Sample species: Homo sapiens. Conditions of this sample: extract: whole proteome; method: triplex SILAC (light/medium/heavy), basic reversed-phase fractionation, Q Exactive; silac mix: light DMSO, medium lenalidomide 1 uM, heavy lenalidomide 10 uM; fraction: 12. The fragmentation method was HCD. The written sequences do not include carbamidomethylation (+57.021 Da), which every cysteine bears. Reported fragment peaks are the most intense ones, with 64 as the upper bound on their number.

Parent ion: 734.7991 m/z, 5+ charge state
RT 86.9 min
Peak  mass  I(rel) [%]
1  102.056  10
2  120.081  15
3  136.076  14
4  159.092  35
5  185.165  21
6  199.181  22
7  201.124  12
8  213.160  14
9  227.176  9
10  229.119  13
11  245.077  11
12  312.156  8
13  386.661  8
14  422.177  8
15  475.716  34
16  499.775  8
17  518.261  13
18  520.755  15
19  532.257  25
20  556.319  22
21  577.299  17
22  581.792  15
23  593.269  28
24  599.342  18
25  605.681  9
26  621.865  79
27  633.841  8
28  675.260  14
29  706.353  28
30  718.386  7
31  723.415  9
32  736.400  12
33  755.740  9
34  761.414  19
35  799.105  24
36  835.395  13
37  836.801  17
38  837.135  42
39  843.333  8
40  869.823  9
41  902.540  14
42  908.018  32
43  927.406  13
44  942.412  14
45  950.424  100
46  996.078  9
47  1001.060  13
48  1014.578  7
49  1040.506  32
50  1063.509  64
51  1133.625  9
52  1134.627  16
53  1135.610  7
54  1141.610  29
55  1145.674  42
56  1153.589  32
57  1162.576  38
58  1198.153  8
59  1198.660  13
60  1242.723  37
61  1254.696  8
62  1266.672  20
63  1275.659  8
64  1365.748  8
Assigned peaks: y5 = 599.342, y6 +H = 736.400, y10 = 1145.674, y11 +P = 1242.723, y11(2+) = 621.865, y20(2+) = 1141.610, y20(3+) = 761.414, y21(2+) +L = 1198.153, y21(3+) = 799.105, y22(2+) +L = 1254.696, y22(3+) = 836.801, y23(3+) +V = 869.823, b5 = 593.269, b6 +I = 706.353, b7 +E = 835.395, b8 +D = 950.424, b8(2+) = 475.716, b9 +L = 1063.509, b9(2+) = 532.257, b10 +V = 1162.576, b10(2+) = 581.792, b11 +L = 1275.659, y2-H2O = 227.176, y6-H2O = 718.386, y16-H2O(2+) = 902.540, internal-LV-CO = 185.165, internal-DL-CO = 201.124, internal-LV = 213.160, internal-DL = 229.119, internal-ED = 245.077, immonium E = 102.056, immonium Y = 136.076, y22(3+) 13C = 837.135, y21(2+) 13C = 1198.660
ID: YRGSEIEDLVLLDEESRPVNLPPALKHPQELL (90%)
Molecular formula: C164H265N43O52
Theoretical neutral mass: 3668.9414 Da
Error: +4.8 ppm
Share of listed intensity explained: 66%
Bond coverage: 12 of 31
Source protein: CDKN2A-interacting protein (CDKN2AIP, Q9NXV6)
Species: Homo sapiens
Observed mass: 3668.959 Da
Stretches of unproven order: Y1-E5, D13-L21, P23-K26, P28-L32